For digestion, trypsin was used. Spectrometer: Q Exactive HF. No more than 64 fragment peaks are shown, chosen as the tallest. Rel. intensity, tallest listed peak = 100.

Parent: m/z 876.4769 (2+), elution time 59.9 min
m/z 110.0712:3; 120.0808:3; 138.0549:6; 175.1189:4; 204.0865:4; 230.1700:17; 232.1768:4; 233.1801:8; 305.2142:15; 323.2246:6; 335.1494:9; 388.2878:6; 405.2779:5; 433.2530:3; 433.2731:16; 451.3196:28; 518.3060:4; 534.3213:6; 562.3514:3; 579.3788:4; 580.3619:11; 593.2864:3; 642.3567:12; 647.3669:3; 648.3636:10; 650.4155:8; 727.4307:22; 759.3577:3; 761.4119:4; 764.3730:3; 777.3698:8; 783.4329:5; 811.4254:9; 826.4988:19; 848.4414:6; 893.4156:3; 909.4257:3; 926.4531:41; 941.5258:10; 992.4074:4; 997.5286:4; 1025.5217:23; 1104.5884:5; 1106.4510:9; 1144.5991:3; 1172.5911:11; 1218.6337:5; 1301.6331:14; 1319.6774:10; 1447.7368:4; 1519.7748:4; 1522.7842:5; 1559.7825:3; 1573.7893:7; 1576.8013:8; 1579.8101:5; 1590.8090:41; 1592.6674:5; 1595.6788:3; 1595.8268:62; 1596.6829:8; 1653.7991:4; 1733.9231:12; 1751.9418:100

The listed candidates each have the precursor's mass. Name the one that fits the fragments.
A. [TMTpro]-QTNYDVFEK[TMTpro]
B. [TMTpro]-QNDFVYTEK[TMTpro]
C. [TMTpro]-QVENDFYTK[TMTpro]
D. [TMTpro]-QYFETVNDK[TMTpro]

A, [TMTpro]-QTNYDVFEK[TMTpro].

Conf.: firm
Peak annotations:
* 451.3196 = y1+
* 580.3619 = y2+
* 727.4307 = y3+
* 826.4988 = y4+
* 941.5258 = y5+
* 1104.5884 = y6+
* 1218.6337 = y7+
* 1319.6774 = y8+
* 433.2731 = b1+
* 534.3213 = b2+
* 648.3636 = b3+
* 811.4254 = b4+
* 926.4531 = b5+
* 1025.5217 = b6+
* 1172.5911 = b7+
* 1301.6331 = b8+
* 562.3514 = y2-H2O+
* 909.4257 = b5-NH3+
* 405.2779 = a1+
* 783.4329 = a4+
* 997.5286 = a6+
* 1144.5991 = a7+
* 1751.9418 = p+
* 120.0808 = Imm-F
* 305.2142 = whole tag
Probably co-isolated: [TMTpro]-LNDNPWVC[Carbamidomethyl]DC[Carbamidomethyl]R/2 at m/z 876.91, with y1+ 175.1189, y2+ 335.1494, b3+ 647.3669, b4+ 761.4119, y7+ 992.4074, y8+ 1106.4510